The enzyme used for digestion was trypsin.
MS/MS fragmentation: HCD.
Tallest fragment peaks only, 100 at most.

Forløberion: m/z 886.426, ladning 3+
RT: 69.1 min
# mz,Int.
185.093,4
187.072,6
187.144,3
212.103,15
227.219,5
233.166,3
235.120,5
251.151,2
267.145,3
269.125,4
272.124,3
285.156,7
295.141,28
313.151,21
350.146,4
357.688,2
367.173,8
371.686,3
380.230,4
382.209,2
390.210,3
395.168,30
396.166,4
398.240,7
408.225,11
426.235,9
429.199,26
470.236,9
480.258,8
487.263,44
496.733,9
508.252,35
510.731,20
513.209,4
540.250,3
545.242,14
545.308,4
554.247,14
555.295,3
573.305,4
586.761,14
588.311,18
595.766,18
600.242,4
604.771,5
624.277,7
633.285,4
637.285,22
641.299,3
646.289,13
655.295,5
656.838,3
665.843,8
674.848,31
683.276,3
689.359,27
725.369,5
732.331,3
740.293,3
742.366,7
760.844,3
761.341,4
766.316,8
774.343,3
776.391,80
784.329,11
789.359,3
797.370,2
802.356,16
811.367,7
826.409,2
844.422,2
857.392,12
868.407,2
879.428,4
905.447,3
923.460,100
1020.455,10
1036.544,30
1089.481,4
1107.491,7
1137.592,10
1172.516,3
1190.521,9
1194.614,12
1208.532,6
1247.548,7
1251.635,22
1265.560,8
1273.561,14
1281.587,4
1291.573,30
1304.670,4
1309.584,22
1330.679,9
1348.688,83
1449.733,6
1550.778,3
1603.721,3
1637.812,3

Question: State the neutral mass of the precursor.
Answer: From (m/z − 1.00728) × 3 we get 2656.256 Da.

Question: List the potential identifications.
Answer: DAAHLPHDYSTTPGGTLFSTTPGGTR [99%]

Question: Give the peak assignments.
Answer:
b(2)+ 187.072
internal PGG 212.103
internal PH 235.120
internal HL 251.151
internal TPGG 313.151
internal PHD 350.146
a(4)+ 367.173
b(7)++ 371.686
y(4)+ 390.210
b(4)+ 395.168
internal PGGTL 426.235
b(8)++ 429.199
y(5)-NH3+ 470.236
a(5)+ 480.258
y(5)+ 487.263
b(5)+ 508.252
b(9)++ 510.731
internal PHDY 513.209
b(10)-H2O++ 545.242
b(10)++ 554.247
internal PGGTLF 573.305
y(6)+ 588.311
b(11)-H2O++ 595.766
internal PHDYS 600.242
b(11)++ 604.771
b(12)-H2O++ 646.289
b(12)++ 655.295
y(14)-H2O++ 665.843
y(14)++ 674.848
y(7)+ 689.359
y(15)++ 725.369
b(14)++ 732.331
b(7)+ 742.366
b(15)++ 760.844
b(15)++ iso1 761.341
y(8)+ 776.391
b(16)-H2O++ 802.356
b(16)++ 811.367
b(8)+ 857.392
y(9)-H2O+ 905.447
y(9)+ 923.460
b(9)+ 1020.455
y(10)+ 1036.544
b(10)-H2O+ 1089.481
b(10)+ 1107.491
y(11)+ 1137.592
b(11)-H2O+ 1190.521
y(12)+ 1194.614
b(11)+ 1208.532
y(13)+ 1251.635
a(12)+ 1281.587
b(12)-H2O+ 1291.573
b(12)+ 1309.584
y(14)-H2O+ 1330.679
y(14)+ 1348.688
y(15)+ 1449.733
y(16)+ 1550.778
b(16)-H2O+ 1603.721
y(17)+ 1637.812

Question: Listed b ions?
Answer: b2, b4, b5, b7, b8, b9, b10, b11, b12, b14, b15 and b16.

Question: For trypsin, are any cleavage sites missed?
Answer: Missed cleavages: none.

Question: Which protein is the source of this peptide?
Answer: Eukaryotic translation initiation factor 4E-binding protein 1 (eif4ebp1, Q6PFS8), residues 23 to 48.